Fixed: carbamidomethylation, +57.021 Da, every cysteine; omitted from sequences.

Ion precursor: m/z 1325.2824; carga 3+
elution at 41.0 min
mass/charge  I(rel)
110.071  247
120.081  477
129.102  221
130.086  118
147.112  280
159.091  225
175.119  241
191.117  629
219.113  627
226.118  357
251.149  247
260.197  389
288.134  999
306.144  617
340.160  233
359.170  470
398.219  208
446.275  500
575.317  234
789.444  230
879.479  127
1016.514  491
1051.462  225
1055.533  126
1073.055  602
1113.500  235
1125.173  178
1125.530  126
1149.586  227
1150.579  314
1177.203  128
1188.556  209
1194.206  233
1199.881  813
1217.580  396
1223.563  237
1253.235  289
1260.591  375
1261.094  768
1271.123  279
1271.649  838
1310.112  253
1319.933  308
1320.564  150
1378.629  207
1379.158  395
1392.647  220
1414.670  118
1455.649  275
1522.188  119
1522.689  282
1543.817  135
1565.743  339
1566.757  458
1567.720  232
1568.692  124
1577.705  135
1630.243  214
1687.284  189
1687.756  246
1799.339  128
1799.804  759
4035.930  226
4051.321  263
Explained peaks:
- y1, 147.112
- y2, 260.197
- y3, 446.275
- y4, 575.317
- y6, 789.444
- y8, 1055.533
- y16^2, 1016.514
- y20^2, 1188.556
- y22^2, 1260.591
- y23^2, 1310.112
- y32^2, 1799.339
- y33^3, 1223.563
- b2, 219.113
- b3, 306.144
- b27^2, 1378.629
- y1-H2O, 129.102
- y1-NH3, 130.086
- y28-NH3^2, 1577.705
- b3-H2O, 288.134
- b4-H2O, 359.170
- a2, 191.117
- PQN internal, 340.160
- imm H, 110.071
- imm F, 120.081
- imm W, 159.091
- y22^2 isotope, 1261.094
Best match: AFSAPQNSESQAHVSGGGDDSSRPTVWYHETLEWLK
Conf.: very likely
Molecular formula: C174H253N49O59; Theoretical neutral mass: 3972.8303 Da; Error: -1.2 ppm; Matched intensity: 46%; Cleavages seen: 14 of 35; Species: Homo sapiens; Precursor neutral mass: 3972.825 Da; Stretches of unproven order: A1-F2, P5-H13, S15-G16, G17-D20, S21-W27, H29-E30, T31-L32

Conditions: Sample from Homo sapiens. The sample: run type: fraction series; strain: HCCLM3; material: cells; health: hepatocellular carcinoma; method: Q Exactive, data-dependent LC-MS/MS. These are HCD spectra.